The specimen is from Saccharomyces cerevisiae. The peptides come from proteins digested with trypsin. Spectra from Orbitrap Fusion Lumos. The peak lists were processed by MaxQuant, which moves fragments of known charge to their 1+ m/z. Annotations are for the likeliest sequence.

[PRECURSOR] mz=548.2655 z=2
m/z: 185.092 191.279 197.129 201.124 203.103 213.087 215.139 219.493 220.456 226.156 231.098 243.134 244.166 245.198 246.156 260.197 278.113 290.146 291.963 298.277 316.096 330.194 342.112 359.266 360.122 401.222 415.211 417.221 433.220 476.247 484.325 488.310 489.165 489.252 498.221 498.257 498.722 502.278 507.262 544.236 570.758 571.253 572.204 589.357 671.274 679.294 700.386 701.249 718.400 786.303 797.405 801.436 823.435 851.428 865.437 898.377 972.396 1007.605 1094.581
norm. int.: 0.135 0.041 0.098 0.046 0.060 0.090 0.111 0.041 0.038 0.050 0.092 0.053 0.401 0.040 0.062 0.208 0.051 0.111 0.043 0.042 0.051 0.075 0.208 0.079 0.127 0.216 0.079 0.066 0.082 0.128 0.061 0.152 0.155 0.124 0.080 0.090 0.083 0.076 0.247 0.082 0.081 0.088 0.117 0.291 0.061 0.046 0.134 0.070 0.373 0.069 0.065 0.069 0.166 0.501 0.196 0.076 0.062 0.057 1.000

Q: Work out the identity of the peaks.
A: 260.197 y2 +IK | 359.266 y3 +V | 488.310 y4 +E | 589.357 y5 +T | 718.400 y6 +E | 865.437 y7 +M[Oxidation] | 433.220 y7^2+ | 231.098 b2 +ET | 700.386 y6-18 | 801.436 y7-64 | 401.222 y7-64^2+ | 213.087 b2-18 | 360.122 b3-18 | 489.165 b4-18 | 203.103 a2

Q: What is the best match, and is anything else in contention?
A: ETM[Oxidation]ETEVIK (high)

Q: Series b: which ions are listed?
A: b2.

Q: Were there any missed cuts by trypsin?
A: No, none.